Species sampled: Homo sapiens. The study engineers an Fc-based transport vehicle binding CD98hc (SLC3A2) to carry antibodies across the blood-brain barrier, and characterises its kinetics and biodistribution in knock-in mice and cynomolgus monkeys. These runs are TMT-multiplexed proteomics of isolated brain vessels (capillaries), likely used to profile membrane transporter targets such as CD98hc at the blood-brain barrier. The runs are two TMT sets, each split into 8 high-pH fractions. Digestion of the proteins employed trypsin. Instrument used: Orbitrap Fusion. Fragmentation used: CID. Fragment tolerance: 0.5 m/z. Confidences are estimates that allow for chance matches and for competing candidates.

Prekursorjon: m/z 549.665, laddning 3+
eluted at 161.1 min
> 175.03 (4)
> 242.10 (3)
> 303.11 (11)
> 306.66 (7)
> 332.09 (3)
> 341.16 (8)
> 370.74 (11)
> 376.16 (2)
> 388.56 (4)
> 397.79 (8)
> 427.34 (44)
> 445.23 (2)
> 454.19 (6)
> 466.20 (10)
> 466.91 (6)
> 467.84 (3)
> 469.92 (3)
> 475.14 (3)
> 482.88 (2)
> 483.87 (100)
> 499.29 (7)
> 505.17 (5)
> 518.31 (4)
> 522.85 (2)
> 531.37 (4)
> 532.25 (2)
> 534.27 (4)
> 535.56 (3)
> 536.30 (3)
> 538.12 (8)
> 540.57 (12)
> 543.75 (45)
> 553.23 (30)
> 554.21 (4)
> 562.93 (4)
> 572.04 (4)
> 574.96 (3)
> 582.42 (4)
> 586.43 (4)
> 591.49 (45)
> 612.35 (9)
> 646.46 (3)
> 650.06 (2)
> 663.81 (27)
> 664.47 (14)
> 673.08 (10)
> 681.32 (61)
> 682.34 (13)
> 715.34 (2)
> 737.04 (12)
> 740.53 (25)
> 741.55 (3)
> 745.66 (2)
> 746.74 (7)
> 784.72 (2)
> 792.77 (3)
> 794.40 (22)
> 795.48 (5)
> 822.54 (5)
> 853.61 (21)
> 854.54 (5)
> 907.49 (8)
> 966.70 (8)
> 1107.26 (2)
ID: (tmt)-GLVLQLIQSYQR
P(correct): 99%
Formula: C72[13C]4H128N19[15N]O20
Calculated monoisotopic mass: 1645.9718 Da
Intensity explained: 80%
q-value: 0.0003
From protein: Sentrin-specific protease 3 (SENP3, Q9H4L4)
Location: 358-369
Organism: Homo sapiens
Order not fixed by the main ion series: G1-V3
What each peak is:
| m/z | ion |
|---|---|
| 175.03 | y1 |
| 303.11 | y2 |
| 466.20 | y3 |
| 553.23 | y4 |
| 681.32 | y5 |
| 341.16 | y5^2 |
| 794.40 | y6 |
| 397.79 | y6^2 |
| 907.49 | y7 |
| 454.19 | y7^2 |
| 518.31 | y8^2 |
| 574.96 | y9^2 |
| 499.29 | b3 |
| 612.35 | b4 |
| 740.53 | b5 |
| 370.74 | b5^2 |
| 853.61 | b6 |
| 427.34 | b6^2 |
| 966.70 | b7 |
| 483.87 | b7^2 |
| 591.49 | b9^2 |
| 673.08 | b10^2 |
| 737.04 | b11^2 |
| 663.81 | b10-H2O^2 |
| 543.75 | prec-H2O^3 |
| 554.21 | y4 13C |
| 682.34 | y5 13C |
| 741.55 | b5 13C |
| 795.48 | y6 13C |
| 854.54 | b6 13C |